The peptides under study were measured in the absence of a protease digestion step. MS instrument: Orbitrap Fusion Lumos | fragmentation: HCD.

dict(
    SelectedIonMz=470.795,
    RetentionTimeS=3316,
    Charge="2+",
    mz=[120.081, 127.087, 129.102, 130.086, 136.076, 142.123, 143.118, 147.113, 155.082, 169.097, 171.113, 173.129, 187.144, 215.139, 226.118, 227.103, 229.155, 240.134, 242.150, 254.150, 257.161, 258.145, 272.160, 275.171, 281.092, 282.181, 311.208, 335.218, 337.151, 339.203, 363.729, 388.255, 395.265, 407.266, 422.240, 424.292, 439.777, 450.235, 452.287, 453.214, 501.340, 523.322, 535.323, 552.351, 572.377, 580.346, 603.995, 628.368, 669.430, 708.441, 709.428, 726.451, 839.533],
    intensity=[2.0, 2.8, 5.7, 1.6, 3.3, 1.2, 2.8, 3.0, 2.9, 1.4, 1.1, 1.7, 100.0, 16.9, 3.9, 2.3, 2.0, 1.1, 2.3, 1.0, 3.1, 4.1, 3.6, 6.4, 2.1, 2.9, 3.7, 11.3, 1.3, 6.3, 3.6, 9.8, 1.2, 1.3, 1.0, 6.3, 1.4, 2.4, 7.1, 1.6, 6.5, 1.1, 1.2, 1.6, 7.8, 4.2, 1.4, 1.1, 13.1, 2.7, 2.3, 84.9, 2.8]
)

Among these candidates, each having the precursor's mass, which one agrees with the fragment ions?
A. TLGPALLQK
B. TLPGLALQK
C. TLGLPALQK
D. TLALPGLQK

TLGPALLQK, listed as A. Matched fragment ions of the b and y series: 12 for A, 8 for B, 10 for C and 7 for D.

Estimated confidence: near certain
Interpreted peaks: 147.113 (y(1)), 275.171 (y(2)), 388.255 (y(3)), 501.340 (y(4)), 572.377 (y(5)), 669.430 (y(6)), 335.218 (y(6)^2), 726.451 (y(7)), 363.729 (y(7)^2), 839.533 (y(8)), 215.139 (b(2)), 272.160 (b(3)), 129.102 (y(1)-H2O), 130.086 (y(1)-NH3), 257.161 (y(2)-H2O), 258.145 (y(2)-NH3), 709.428 (y(7)-NH3), 254.150 (b(3)-H2O), 422.240 (b(5)-H2O), 535.323 (b(6)-H2O), 187.144 (a(2)), 127.087 (internal GP-CO), 143.118 (internal LG-CO), 155.082 (internal GP), 169.097 (internal PA), 171.113 (internal LG), 226.118 (internal GPA), 242.150 (internal LQ), 282.181 (internal PAL), 339.203 (internal LGPA), 395.265 (internal PALL), 523.322 (internal PALLQ)